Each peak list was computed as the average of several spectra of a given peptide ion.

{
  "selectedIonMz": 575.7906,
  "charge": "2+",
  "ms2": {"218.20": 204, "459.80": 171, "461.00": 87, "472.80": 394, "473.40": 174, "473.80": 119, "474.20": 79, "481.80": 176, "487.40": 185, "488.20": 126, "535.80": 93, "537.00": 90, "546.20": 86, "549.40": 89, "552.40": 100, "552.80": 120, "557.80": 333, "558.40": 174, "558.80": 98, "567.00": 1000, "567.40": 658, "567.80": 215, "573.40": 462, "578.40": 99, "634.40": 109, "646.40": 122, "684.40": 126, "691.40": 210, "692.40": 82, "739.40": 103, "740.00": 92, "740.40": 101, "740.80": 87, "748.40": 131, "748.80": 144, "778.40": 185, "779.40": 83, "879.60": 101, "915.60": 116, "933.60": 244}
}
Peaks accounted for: y2 +AK = 218.20, y5 +GPD = 487.40, y6 +F = 634.40, y7 +G = 691.40, y8 +S = 778.40, y9 +T = 879.60, b10 = 933.60, b7-H2O = 646.40, precursor-H2O(2+) = 567.00, y7 iso1 = 692.40, y8 iso1 = 779.40
Suggested sequence: IGTTSGFGPDAK
Estimated confidence: almost certain, 99%
PTMs: none
Elemental formula: C50H79N13O18
Order not fixed by the main ion series: I1-T3, G8-D10, A11-K12

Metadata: The sample was obtained from Danio rerio. Fragmentation = CID. Fragment m/z values are accurate only to about 0.5.